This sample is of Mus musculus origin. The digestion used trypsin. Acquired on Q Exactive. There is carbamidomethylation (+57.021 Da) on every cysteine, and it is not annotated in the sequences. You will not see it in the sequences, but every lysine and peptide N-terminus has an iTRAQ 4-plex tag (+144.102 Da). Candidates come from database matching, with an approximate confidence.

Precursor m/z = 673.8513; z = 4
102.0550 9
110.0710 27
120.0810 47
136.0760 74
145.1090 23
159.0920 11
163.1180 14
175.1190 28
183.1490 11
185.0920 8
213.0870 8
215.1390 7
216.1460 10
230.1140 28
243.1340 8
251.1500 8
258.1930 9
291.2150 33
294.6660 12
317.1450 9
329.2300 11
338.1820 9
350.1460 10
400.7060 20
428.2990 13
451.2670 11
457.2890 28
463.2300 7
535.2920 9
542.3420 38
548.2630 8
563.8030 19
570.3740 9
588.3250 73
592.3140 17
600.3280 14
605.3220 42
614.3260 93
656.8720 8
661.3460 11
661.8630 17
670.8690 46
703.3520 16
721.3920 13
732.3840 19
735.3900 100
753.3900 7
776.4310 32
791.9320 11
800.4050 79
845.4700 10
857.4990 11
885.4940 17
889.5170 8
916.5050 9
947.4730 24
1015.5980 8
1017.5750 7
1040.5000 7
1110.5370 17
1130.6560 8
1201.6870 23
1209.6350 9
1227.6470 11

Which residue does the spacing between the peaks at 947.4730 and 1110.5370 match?
The spacing of 163.0640 matches tyrosine (Y), whose residue mass is 163.0633.

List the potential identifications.
EATRPSVPSGTLELYFPDHLYR
Certainty: 0.98
Not ruled out: none close

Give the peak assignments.
y1: 175.12
y2: 338.18
y3: 451.27
y4: 588.33
y4^2+: 294.67
y5: 703.35
y6: 800.41
y6^2+: 400.71
y7: 947.47
y8: 1110.54
b7: 885.49
b9^2+: 535.29
b10^2+: 563.80
b11: 1227.65
b11^2+: 614.33
b12^2+: 670.87
b13^2+: 735.39
b14^2+: 791.93
b11-H2O: 1209.64
b11-H2O^2+: 605.32
b12-H2O^2+: 661.86
a7: 857.50
int. PS: 185.09
int. PD: 213.09
int. TL: 215.14
int. LE: 243.13
int. HL: 251.15
int. PDH: 350.15
int. PDHL: 463.23
Imm-E: 102.06
Imm-H: 110.07
Imm-F: 120.08
Imm-Y: 136.08
intact tag: 145.11

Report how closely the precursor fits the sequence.
The calculated value is m/z 673.8517, and the resulting error is -0.7 ppm.

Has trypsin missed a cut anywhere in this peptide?
Missed sites: 0.

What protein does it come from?
Tektin bundle-interacting protein 1 (Tektip1, A6H6Q4), residues 7 to 28.